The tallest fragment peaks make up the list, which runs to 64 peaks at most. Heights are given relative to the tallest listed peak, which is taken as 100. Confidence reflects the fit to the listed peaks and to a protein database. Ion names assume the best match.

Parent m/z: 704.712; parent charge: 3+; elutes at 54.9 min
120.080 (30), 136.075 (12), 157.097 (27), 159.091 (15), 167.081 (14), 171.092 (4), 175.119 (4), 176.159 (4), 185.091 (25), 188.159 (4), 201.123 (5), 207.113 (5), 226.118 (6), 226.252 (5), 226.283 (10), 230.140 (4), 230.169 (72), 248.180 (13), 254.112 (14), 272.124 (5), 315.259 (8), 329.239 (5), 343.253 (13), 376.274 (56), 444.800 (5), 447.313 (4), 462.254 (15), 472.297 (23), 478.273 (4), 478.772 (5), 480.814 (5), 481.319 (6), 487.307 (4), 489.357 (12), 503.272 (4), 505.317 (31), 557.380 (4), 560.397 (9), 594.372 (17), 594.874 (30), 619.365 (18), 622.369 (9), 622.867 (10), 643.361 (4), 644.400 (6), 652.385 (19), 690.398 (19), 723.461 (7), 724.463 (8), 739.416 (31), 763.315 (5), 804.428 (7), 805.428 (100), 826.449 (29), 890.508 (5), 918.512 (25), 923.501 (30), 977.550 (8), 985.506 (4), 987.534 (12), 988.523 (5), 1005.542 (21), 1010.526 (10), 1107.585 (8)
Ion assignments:
mz,ion
376.274,y1+
505.317,y2+
652.385,y3+
739.416,y4+
826.449,y5+
923.501,y6+
462.254,y6++
1010.526,y7+
1107.585,y8+
343.253,b1+
472.297,b2+
619.365,b3+
690.398,b4+
805.428,b5+
918.512,b6+
1005.542,b7+
487.307,y2-H2O+
987.534,b7-H2O+
315.259,a1+
977.550,a7+
157.097,internal-SP-CO
167.081,internal-SP-H2O
185.091,internal-SP
201.123,internal-LS
254.112,internal-SPS-H2O
272.124,internal-SPS
120.080,F immonium
230.169,whole tag
Interpretation: [TMT6plex]-IEFADLSPSPSSFEK[TMT6plex] (very high)
Modifications: a TMT 6/10/11-plex tag on the N-terminus and a TMT 6/10/11-plex tag on K15
Formula: C91[13C]8H152N18[15N]2O30
Theoretical neutral mass: 2111.1192 Da
Share of listed intensity explained: 72%
Backbone bonds with an ion: 14 of 14
Protein match: FYVE, RhoGEF and PH domain-containing protein 6 (FGD6, Q6ZV73)
Position in protein: 220-234
Measured neutral mass: 2111.114 Da

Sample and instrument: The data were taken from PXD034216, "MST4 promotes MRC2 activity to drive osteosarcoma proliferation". Organism(s): Homo sapiens. Recorded for this sample: strain: SaOS-2; material: osteosarcoma cells; tmt mix: MST4 overexpression and empty vector control, three replicates each. Protein digestion was performed with trypsin. Precursors were fragmented using HCD; instrument: Orbitrap Fusion.